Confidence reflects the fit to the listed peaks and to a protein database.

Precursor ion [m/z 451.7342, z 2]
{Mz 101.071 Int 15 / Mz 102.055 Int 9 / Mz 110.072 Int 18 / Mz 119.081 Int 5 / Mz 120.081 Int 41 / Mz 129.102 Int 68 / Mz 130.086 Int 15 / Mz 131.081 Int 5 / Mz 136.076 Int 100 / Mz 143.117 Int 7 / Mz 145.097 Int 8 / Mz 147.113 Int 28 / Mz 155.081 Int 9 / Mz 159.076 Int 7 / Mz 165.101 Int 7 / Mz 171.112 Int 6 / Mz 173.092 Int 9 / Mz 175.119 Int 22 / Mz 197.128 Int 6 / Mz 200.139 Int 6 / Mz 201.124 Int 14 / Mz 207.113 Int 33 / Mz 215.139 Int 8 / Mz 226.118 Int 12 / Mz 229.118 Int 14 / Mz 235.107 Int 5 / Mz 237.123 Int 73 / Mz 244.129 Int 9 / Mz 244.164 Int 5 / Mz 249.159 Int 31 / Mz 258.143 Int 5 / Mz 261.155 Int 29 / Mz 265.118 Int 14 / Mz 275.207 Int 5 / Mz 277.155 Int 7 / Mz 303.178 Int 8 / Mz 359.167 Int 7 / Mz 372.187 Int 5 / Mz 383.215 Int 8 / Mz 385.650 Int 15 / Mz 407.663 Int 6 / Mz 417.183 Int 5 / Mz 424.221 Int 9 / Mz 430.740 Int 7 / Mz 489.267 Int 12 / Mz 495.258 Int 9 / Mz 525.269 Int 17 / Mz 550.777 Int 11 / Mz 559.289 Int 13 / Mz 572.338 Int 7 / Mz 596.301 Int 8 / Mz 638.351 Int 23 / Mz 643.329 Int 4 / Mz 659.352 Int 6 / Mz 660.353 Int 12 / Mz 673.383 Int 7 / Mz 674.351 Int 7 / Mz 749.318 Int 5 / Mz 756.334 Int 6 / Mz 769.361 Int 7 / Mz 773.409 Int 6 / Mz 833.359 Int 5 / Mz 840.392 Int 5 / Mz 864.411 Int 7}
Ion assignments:
ion	m/z
y1 +K	147.11
y2 +N	261.16
y3 +Y	424.22
y4 +T	525.27
y5 +I	638.35
b2 +TY	265.12
y1-H2O	129.10
y1-NH3	130.09
y2-NH3	244.13
a2	237.12
Y immonium	136.08
Suggested sequence: TYITYNK [99%]
Monoisotopic mass: 901.4545 Da; Backbone bonds with an ion: 5 of 6; Source protein: VPS10 domain-containing receptor SorCS3 (Sorcs3, Q8VI51); Protein positions: 511-517; Organism: Mus musculus; Measured neutral mass: 901.454 Da; Residues the ladder does not order: T1-Y2

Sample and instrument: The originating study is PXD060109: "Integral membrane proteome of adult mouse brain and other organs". Sample: Mus musculus. Sample conditions: genotype: wild type; material: forebrain; extract: integral membrane fraction (carbonate-extracted); time: adult. Digestion of the proteins employed trypsin.